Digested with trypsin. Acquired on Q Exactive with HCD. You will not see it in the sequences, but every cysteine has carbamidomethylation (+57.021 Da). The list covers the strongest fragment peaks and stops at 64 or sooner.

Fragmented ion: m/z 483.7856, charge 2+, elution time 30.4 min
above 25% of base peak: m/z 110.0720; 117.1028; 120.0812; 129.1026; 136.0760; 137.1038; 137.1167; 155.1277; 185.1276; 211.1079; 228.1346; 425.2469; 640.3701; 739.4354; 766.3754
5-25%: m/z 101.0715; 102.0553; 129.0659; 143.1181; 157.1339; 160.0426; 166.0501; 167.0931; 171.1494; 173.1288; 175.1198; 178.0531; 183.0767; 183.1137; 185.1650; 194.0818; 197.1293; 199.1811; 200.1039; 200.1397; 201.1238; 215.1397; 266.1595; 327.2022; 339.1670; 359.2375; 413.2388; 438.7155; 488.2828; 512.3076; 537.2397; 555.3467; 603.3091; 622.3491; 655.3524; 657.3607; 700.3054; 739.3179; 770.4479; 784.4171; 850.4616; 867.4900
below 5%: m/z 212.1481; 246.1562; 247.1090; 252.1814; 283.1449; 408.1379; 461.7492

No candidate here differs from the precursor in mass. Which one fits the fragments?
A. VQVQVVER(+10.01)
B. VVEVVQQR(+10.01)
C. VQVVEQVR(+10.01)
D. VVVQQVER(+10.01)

A
The number of matched b and y ions is 8 for A, 2 for B, 6 for C and 3 for D.

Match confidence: 99%
Ion assignments: 739.4354 = y6 | 228.1346 = b2 | 185.1276 = y1 | 211.1079 = b2-NH3 | 640.3701 = y5 | 425.2469 = y7-H2O 2+ | 512.3076 = y4 | 102.0553 = E immonium | 327.2022 = b3 | 101.0715 = Q immonium | 413.2388 = y3 | 850.4616 = y7-NH3 | 200.1397 = a2 | 867.4900 = y7